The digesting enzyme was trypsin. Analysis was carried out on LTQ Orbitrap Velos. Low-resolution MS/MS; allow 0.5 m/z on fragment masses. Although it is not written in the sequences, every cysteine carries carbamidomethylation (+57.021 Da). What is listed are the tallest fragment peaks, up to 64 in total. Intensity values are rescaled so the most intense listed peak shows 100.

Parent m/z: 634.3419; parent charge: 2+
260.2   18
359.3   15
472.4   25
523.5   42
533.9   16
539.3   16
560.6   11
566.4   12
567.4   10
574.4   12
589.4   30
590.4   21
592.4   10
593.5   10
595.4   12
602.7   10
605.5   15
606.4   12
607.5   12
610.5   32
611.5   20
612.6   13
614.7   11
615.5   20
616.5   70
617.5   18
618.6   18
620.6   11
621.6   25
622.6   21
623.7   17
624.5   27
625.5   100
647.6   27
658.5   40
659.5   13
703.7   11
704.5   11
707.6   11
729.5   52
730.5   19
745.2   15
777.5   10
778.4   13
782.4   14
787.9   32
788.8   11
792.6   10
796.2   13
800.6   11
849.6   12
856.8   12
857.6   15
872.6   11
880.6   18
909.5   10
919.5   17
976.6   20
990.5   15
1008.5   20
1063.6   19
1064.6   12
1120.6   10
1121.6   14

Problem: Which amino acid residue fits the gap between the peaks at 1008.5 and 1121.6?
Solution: Between the peaks lies a gap of 113.1, matching leucine or isoleucine (L/I), for which the residue mass is 113.1.

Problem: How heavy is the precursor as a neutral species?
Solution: Applying (m/z − 1.00728) × 2 yields 1266.669 Da.

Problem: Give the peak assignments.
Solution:
625.5 → precursor-H2O++
729.5 → y6+
523.5 → y9-H2O++
658.5 → y5+
472.4 → y4+
976.6 → y8+
1008.5 → b9+
730.5 → y6+ M+1
1063.6 → y9+
260.2 → y2+
919.5 → y7+
539.3 → b5+
359.3 → y3+
990.5 → b9-H2O+
1121.6 → b10+
659.5 → y5+ M+1
778.4 → b7-H2O+
1064.6 → y9+ M+1
592.4 → b6-H2O+
909.5 → b8+
1120.6 → y10+

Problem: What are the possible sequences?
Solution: FGSGW(kyn)AWLVLK
Confidence: 0.90
Other candidates: none in contention